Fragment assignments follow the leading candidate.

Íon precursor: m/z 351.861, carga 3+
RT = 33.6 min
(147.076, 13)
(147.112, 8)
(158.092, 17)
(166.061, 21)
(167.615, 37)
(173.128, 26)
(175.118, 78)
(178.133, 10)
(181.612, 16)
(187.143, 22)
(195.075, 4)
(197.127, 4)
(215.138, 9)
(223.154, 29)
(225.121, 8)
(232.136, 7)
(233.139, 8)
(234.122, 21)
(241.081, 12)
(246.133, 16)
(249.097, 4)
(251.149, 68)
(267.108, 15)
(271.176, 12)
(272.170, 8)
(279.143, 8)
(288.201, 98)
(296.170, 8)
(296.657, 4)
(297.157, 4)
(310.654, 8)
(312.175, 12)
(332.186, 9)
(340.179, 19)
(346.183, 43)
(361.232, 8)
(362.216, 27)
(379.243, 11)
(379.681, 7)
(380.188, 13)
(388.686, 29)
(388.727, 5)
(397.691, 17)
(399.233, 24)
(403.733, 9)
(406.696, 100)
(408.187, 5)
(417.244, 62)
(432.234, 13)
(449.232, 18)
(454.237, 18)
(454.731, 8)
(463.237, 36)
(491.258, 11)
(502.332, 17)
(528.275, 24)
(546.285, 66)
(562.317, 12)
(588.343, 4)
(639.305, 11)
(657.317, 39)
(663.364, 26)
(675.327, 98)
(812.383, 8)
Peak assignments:
ion	m/z
y1-NH3	158.092
y1	175.118
b3-NH3^2	181.612
internal LH-CO	223.154
b4-NH3^2	246.133
internal HE-H2O	249.097
internal LH	251.149
internal HE	267.108
y2-NH3	271.176
y2	288.201
b5-NH3^2	310.654
precursor-NH3^3	346.183
b3-H2O	361.232
b3-NH3	362.216
b3	379.243
internal LHE	380.188
y6-H2O^2	397.691
y3-H2O	399.233
y6^2	406.696
y3	417.244
y7-H2O^2	454.237
y7^2	463.237
b4-NH3	491.258
y4-H2O	528.275
y4	546.285
y5-H2O	657.317
y5	675.327
y6	812.383
Sequence: KLHEEELR
Match confidence: 99%
Modifications: none
Calculated monoisotopic mass: 1052.5615 Da
Explained intensity: 68%
Cleavages seen: 7 of 7
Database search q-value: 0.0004
Neutral mass: 1052.561 Da

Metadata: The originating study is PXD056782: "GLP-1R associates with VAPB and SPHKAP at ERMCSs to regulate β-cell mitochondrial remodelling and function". Taxonomy: Rattus norvegicus. The digest was prepared with trypsin. Data were collected with HCD fragmentation on Q Exactive.